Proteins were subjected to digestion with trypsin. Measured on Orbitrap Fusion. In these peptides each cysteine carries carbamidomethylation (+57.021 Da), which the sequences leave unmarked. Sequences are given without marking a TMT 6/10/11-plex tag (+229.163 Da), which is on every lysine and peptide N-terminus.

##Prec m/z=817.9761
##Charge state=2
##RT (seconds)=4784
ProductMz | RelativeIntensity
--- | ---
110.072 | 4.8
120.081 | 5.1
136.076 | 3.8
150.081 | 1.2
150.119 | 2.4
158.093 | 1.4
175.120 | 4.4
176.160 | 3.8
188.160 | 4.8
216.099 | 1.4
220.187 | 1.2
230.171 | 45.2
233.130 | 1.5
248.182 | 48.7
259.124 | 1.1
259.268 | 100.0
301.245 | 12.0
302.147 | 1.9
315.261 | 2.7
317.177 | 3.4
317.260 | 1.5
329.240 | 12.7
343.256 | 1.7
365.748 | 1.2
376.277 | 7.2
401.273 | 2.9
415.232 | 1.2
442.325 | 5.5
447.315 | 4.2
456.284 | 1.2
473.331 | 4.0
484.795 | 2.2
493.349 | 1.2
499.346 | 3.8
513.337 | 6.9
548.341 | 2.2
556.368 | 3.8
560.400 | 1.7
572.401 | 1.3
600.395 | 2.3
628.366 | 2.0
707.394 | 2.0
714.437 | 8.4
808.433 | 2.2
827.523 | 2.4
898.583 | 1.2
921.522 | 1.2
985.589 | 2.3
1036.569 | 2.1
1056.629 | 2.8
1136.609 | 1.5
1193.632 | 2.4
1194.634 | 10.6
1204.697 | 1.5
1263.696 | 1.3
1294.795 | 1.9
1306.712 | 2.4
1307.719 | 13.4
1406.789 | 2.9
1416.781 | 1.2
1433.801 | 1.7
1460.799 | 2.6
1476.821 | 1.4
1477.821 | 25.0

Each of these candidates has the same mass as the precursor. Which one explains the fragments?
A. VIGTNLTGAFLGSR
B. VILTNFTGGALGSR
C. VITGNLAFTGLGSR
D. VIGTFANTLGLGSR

A, VIGTNLTGAFLGSR. b and y ion matches: 15 for A, 5 for B, 10 for C and 8 for D.

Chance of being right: 0.99
Peak assignments:
230.17 cleaved tag
329.24 b1
301.25 a1
714.44 b5
442.33 b2
120.08 imm(F)
175.12 y1
499.35 b3
1056.63 b9
1193.63 y12
1306.71 y13
827.52 b6
600.40 b4
985.59 b8
808.43 y8
707.39 y7
302.15 y3-NH3
1136.61 y11
158.09 y1-NH3
572.40 a4
921.52 y9
415.23 y4-NH3